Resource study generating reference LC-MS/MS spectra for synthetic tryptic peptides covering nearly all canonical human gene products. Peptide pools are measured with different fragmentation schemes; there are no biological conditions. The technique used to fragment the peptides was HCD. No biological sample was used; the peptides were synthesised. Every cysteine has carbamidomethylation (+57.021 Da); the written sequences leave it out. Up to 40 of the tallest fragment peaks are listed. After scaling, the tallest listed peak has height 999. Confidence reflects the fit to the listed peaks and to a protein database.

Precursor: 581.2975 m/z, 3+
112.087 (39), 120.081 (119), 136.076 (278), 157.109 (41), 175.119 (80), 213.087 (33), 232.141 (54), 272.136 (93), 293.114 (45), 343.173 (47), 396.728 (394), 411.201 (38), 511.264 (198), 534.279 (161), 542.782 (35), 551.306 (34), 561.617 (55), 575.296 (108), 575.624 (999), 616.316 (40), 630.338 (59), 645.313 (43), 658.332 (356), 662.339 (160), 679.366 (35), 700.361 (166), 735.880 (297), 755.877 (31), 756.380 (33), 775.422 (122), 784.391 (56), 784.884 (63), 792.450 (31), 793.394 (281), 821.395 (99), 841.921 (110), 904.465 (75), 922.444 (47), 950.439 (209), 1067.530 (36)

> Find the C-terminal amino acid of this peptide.
R, that is, arginine.

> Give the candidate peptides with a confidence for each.
RDAPAFYELQYRGR
Confidence: firm

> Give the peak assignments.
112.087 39 imm R-NH3
120.081 119 imm F
136.076 278 imm Y
157.109 41 y1-H2O
175.119 80 y1
213.087 33 unassigned
232.141 54 y2
272.136 93 b2
293.114 45 internal YE
343.173 47 b3
396.728 394 y6(2+)
411.201 38 b7(2+)
511.264 198 b5
534.279 161 y4-NH3
542.782 35 y8(2+)
551.306 34 y4
561.617 55 unassigned
575.296 108 parent-H2O(3+)
575.624 999 parent-NH3(3+)
616.316 40 y9(2+)
630.338 59 a6
645.313 43 unassigned
658.332 356 b6
662.339 160 y5-NH3
679.366 35 y5
700.361 166 y11(2+)
735.880 297 y12(2+)
755.877 31 b12(2+)
756.380 33 b12(2+) isotope
775.422 122 y6-NH3
784.391 56 b13(2+)
784.884 63 y13-NH3(2+)
792.450 31 y6
793.394 281 y13(2+)
821.395 99 b7
841.921 110 unassigned
904.465 75 y7-NH3
922.444 47 a8
950.439 209 b8
1067.530 36 y8-NH3

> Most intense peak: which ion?
Peak at m/z 575.624, assigned parent-NH3(3+): the whole peptide after loss of ammonia.

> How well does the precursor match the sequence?
Referenced to the computed m/z of 581.2971, the error is +0.6 ppm.

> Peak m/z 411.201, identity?
m/z 411.201 is b7(2+): the first 7 residues (RDAPAFY), charge 2+.